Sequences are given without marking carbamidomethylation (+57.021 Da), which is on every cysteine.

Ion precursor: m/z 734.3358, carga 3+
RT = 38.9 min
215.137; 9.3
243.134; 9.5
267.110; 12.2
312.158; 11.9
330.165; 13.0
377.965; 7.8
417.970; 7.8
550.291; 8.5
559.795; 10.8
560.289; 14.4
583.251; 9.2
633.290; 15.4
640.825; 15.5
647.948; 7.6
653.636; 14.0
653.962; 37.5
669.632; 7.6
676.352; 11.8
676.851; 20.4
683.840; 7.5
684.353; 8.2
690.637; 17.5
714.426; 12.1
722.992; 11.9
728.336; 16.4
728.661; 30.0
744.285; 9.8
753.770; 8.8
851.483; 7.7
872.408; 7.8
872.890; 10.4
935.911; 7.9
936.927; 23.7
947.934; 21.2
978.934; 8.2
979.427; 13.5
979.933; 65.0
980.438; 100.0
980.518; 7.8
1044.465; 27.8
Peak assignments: y6 = 714.426; y7 = 851.483; y8 = 980.518; y10 2+ = 640.825; y11 2+ = 676.352; y16 2+ = 979.933; y17 2+ = 1044.465; b2 = 243.134; b3 = 330.165; b12 2+ = 744.285; y9-H2O 2+ = 550.291; y16-CH4SO 2+ = 947.934; b3-H2O = 312.158; a2 = 215.137; p-H2O 3+ = 728.336; p-NH3 3+ = 728.661; y16 2+ isotope = 980.438
Candidates:
#1 LESEM[+15.9949]EDAYHEHQANLLR: good
Monoisotopic mass: 2199.9855 Da
Error: +0.0 ppm
Explained intensity: 57%
Bonds covered: 8 of 17
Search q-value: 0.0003
Protein: Splicing factor, proline- and glutamine-rich (SFPQ, P23246)
Protein positions: 519-536
Species: Homo sapiens

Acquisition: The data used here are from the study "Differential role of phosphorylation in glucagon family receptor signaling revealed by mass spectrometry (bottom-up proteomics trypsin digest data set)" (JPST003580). Taxonomy: Homo sapiens. The sample: strain: FreeStyle 293-F; material: cells; treatment: biotinylated GCGR antagonist; dose: 1 µM; time: 10 min. The digest was prepared with trypsin.